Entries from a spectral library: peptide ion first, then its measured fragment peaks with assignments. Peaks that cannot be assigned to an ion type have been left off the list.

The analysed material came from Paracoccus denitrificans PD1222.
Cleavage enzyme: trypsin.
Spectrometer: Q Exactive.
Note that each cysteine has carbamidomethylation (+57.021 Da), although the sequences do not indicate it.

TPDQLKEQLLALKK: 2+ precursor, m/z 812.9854
129.103	100	y1-H2O
130.087	8	y1-NH3
147.113	7	y1
171.113	8	a2
275.208	41	y2
314.135	8	b3
341.149	7	PDQ internal
388.292	21	y3
442.194	10	b4
454.230	6	PDQL internal
459.330	21	y4
527.283	7	b9(2+)
537.270	7	b5-H2O
555.284	17	b5
656.428	20	y11(2+)
713.937	10	y12(2+)
762.466	16	y13(2+)
803.984	8	prec-H2O(2+)
804.479	20	prec-NH3(2+)
942.600	10	y8
1053.555	7	b9
1070.701	33	y9
1166.642	10	b10
1183.778	10	y10
1237.676	19	b11
1350.765	23	b12
Conf.: 99%

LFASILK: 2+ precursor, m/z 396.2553
84.082	4	imm K-NH3
86.097	100	imm L/I
120.081	54	imm F
129.103	6	y1-H2O
130.086	1	y1-NH3
147.113	8	y1
159.078	1	AS internal
201.124	3	SI internal
219.113	1	FA internal
233.165	25	a2
242.186	1	y2-H2O
254.150	9	ASI-H2O internal
260.197	12	y2
261.160	5	b2
272.161	9	ASI internal
288.134	1	FAS-H2O internal
306.146	1	FAS internal
373.280	1	y3
401.219	3	b4-H2O
460.313	4	y4
531.351	20	y5
678.419	12	y6
Conf.: 99%